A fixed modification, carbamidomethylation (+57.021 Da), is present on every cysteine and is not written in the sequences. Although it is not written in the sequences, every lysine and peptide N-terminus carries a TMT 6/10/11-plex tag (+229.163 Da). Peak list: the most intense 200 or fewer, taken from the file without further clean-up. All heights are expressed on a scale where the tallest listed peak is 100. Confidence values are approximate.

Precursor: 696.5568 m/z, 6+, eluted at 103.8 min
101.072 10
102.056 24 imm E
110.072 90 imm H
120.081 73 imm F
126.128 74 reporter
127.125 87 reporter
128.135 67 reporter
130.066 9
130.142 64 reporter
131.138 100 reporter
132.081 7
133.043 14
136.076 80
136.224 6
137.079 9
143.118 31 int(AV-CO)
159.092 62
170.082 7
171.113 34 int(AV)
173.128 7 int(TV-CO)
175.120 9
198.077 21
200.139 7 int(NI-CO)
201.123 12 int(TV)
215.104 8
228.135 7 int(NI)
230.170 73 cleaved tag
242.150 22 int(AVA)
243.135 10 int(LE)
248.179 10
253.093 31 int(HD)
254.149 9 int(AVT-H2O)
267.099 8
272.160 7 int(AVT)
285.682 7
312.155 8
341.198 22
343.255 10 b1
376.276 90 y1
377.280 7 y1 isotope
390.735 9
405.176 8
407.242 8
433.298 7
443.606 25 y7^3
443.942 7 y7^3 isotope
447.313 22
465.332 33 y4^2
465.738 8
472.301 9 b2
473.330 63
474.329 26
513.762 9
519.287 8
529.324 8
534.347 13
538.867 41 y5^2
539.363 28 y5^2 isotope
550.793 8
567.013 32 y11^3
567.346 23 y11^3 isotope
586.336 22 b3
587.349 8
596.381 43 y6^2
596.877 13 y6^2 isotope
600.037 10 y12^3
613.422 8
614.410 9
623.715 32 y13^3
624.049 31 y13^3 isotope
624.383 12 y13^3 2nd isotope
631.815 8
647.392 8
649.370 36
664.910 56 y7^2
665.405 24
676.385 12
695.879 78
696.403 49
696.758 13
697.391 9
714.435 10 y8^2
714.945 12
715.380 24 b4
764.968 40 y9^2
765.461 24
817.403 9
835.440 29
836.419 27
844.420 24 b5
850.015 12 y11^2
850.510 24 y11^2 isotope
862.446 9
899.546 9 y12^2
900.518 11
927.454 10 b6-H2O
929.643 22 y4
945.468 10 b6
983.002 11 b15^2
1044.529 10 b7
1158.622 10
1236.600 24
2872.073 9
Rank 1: LENEETVLLEAHDLENNIAVAVTVHDFPVKK (confidence 99%)
Molecular formula: C179[13C]12H308N43[15N]3O57
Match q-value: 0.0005
Protein: Complement C3 (C3, A0ABI8ASK7)
Protein's organism: Felis catus
Measured neutral mass: 4173.297 Da

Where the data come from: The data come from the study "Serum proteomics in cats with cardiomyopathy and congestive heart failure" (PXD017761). The sample comes from Felis catus. Conditions of this sample: material: serum. The enzyme used for digestion was trypsin. What were the spectra measured on? Q Exactive.